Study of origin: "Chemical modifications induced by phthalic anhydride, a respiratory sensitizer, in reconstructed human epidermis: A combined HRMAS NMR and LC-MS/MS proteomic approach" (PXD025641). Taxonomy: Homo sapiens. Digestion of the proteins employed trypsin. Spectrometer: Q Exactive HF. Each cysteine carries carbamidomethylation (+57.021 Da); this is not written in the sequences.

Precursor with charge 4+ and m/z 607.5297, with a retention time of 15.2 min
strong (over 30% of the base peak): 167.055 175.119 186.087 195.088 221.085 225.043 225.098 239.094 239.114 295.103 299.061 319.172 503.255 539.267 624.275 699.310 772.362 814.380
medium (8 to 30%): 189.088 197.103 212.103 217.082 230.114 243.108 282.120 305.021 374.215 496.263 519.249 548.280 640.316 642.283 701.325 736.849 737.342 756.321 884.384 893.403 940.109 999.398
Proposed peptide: HTQTSSGGQAASSHEQARSSAGER
Match confidence: fairly high
Calculated monoisotopic mass: 2426.0919 Da
Share of listed intensity explained: 33%
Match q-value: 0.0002
Source protein: Filaggrin (FLG, P20930)
Neutral mass: 2426.090 Da
Order not fixed by the main ion series: H1-T2, Q3-S6, S12-S19, S20-E23
Fragment assignments: y1 at 175.119, internal AAS-H2O at 212.103, internal AAS at 230.114, b2 at 239.114, internal GGQ at 243.108, y5 at 519.249, b6-H2O at 624.275, b6 at 642.283, b7 at 699.310, y13++ at 701.325, y14++ at 736.849, b8 at 756.321, y15++ at 772.362, b9 at 884.384, y18++ at 893.403